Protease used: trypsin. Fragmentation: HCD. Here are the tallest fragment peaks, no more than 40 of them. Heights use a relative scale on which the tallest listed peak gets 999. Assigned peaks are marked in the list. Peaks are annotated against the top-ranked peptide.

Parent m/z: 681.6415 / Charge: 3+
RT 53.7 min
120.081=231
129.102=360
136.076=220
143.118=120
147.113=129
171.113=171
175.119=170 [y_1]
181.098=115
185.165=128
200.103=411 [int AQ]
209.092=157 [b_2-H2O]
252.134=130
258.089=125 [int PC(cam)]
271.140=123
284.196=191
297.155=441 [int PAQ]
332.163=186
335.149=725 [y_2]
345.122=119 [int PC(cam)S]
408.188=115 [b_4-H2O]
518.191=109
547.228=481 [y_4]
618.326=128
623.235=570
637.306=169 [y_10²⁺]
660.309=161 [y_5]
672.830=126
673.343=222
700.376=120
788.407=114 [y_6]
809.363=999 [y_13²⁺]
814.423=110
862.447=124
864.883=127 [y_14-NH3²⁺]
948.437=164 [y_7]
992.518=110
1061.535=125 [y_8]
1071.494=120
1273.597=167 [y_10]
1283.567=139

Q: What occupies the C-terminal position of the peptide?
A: R (arginine).

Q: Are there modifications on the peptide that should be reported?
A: Yes, list carbamidomethylation on C6, carbamidomethylation on C11 and carbamidomethylation on C16.

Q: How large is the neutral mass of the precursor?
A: Evaluating 3 × (m/z − 1.00728) gives 2041.903 Da.

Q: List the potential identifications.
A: EPAQPC(cam)SPDIC(cam)KLPDC(cam)R
Posterior probability: 0.99

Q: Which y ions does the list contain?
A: y1, y2, y4, y5, y6, y7, y8, y10 and y13.

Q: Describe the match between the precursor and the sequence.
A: Referenced to the computed m/z of 681.6413, the error is +0.3 ppm.

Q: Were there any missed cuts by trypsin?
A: Uncut after K12; total 1.

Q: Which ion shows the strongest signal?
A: The peak at m/z 809.363 is y_13²⁺: the last 13 residues (PCSPDICKLPDCR), charge 2+.